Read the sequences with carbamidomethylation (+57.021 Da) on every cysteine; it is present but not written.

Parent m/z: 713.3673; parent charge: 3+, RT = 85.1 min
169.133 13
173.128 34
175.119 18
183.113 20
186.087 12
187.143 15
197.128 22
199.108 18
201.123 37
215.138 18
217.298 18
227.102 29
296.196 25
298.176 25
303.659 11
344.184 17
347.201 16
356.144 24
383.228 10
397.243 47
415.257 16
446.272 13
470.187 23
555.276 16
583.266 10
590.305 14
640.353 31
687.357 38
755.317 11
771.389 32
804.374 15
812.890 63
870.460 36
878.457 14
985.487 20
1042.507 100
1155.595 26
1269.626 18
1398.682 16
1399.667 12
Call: VTITVPEENLGDVMGHVTAR
Chance of being right: 0.99
Modifications: none; Molecular formula: C91H152N26O31S; Monoisotopic mass: 2137.0838 Da; Intensity explained: 81%; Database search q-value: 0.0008; Species: Streptococcus mutans; Peptide ends: one end was not made by the enzyme; Order taken from the database: V1-T2, I3-T4, P6-E7, G15-H16, T18-A19
Fragment matches: 1042.507 (y10) | 812.890 (y15++) | 397.243 (b4-H2O) | 201.123 (b2) | 870.460 (y8) | 173.128 (a2) | 771.389 (y7) | 640.353 (y6) | 227.102 (internal-PE) | 1155.595 (y11) | 298.176 (internal-TVP) | 296.196 (b3-H2O) | 356.144 (internal-PEE) | 470.187 (internal-PEEN) | 197.128 (internal-VP) | 183.113 (b2-H2O) | 985.487 (y9) | 1269.626 (y12) | 199.108 (internal-PE-CO) | 215.138 (internal-TI) | 175.119 (y1) | 347.201 (y3) | 1398.682 (y13) | 415.257 (b4) | 804.374 (y15-NH3++) | 187.143 (internal-TI-CO) | 169.133 (internal-VP-CO) | 446.272 (y4)

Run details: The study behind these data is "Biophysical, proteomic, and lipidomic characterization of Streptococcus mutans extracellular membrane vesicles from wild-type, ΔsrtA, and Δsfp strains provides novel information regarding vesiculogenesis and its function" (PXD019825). Species sampled: Streptococcus mutans serotype C. Enzymatic digestion was performed using trypsin. MS used: Q Exactive HF.